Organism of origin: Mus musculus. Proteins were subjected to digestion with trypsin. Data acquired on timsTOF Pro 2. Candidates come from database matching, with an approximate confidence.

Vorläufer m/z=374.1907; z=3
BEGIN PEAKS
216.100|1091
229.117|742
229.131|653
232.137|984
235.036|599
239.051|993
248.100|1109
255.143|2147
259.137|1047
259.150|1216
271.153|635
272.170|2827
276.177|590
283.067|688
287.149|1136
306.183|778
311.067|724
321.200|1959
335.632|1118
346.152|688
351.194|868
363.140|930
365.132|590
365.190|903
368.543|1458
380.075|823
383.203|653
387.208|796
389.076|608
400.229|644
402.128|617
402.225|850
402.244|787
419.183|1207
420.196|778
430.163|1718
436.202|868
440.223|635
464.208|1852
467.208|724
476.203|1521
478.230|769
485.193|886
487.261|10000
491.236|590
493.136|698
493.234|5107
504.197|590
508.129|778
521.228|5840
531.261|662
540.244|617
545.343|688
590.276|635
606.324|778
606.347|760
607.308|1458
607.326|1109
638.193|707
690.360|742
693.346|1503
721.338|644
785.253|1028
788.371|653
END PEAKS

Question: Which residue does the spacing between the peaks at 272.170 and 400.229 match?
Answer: Gap 128.059: glutamine (Q), residue mass 128.059.

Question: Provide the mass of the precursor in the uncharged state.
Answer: Neutral mass = 3 × (m/z − 1.00728) = 1119.550 Da.

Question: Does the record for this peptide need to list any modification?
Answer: Yes, record carbamidomethylation on C3.

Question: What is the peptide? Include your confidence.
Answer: RFC[+57.0215]GLSQPR
ID confidence: 99%

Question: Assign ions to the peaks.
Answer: {"255.143": "y2-NH3", "272.170": "y2", "276.177": "a2", "287.149": "b2-NH3", "383.203": "y3-NH3", "400.229": "y3", "464.208": "b3", "487.261": "y4", "493.234": "a4", "504.197": "b4-NH3", "521.228": "b4", "693.346": "a6", "721.338": "b6"}